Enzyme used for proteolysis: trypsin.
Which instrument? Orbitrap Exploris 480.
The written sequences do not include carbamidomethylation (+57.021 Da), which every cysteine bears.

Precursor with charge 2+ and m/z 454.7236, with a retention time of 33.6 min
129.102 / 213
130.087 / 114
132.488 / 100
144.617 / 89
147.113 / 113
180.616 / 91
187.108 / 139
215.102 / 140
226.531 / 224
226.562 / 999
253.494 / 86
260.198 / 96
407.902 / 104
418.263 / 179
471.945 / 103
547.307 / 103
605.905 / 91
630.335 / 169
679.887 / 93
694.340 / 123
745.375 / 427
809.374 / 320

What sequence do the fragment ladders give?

The precursor sits at m/z 454.7236 with charge 2+, so the neutral mass is 907.433 Da.

y series | from C-terminus | start H2O + H+ (19.018):
y1 147.113: +128.095 = K
y2 260.198: +113.085 = L/I
y4 418.263: +158.065 = possibly A + S, or G + T (order not shown)
y5 547.307: +129.044 = E
y6 694.340: +147.033 = M(+15.99)
y7 809.374: +115.034 = D
Intact peptide (MH+) less the final y ion: 99.07 = V

That gives VDM(ox)E[158.065 Da]LK; these steps do not settle the rest. Leu and Ile weigh the same, so both are written L.

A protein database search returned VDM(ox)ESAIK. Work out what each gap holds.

158.065 Da is SA, whose residues add up to 158.069.
Calculated mass 907.432 Da; observed 907.433 Da.

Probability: 0.99
Matched peaks: [(147.113, "y1"), (260.198, "y2"), (418.263, "y4"), (547.307, "y5"), (694.340, "y6"), (809.374, "y7"), (215.102, "b2"), (129.102, "y1-H2O"), (130.087, "y1-NH3"), (745.375, "y7-CH4SO"), (187.108, "a2")]